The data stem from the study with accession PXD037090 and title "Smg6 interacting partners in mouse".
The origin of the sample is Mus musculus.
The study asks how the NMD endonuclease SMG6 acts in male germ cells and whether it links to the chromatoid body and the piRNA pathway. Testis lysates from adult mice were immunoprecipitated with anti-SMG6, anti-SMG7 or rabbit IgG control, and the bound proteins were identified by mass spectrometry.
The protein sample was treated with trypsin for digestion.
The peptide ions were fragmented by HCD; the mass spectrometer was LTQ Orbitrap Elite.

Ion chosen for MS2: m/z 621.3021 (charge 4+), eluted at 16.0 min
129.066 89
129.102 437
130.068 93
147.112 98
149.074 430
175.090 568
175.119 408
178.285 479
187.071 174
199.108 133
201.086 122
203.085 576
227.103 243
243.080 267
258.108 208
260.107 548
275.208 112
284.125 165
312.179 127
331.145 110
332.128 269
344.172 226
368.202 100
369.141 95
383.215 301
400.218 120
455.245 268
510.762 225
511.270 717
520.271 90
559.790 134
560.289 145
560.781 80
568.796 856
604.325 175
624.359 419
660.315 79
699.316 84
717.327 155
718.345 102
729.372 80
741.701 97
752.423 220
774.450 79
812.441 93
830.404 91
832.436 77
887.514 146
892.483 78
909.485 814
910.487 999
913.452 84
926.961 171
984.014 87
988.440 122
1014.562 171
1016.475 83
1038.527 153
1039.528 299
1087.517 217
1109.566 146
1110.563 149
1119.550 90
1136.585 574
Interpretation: MQAGEIGEMKDGVPEGTQLQAHR
Confidence in the match: very strong
Chemical formula: C102H168N32O36S2
Precursor error: +2.1 ppm
Bond coverage: 12 of 22
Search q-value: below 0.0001
Source protein: Y-box-binding protein 3 (Ybx3, Q9JKB3)
Precursor neutral mass: 2481.179 Da
Residues the ladder does not order: M1-Q2, G4-I6, G7-V13, G16-T17
Assigned peaks: 175.119 y1 | 312.179 y2 | 383.215 y3 | 511.270 y4 | 624.359 y5 | 752.423 y6 | 910.487 y8 | 1039.528 y9 | 520.271 y9 2+ | 1136.585 y10 | 568.796 y10 2+ | 926.961 y17 2+ | 741.701 y21 3+ | 260.107 b2 | 331.145 b3 | 368.202 y6-NH3 2+ | 892.483 y8-H2O | 1119.550 y10-NH3 | 559.790 y10-H2O 2+ | 560.289 y10-NH3 2+ | 243.080 b2-NH3 | 129.066 internal AG | 187.071 internal GE | 199.108 internal PE-CO | 227.103 internal PE | 258.108 internal AGE | 284.125 internal PEG | 400.218 internal KDGV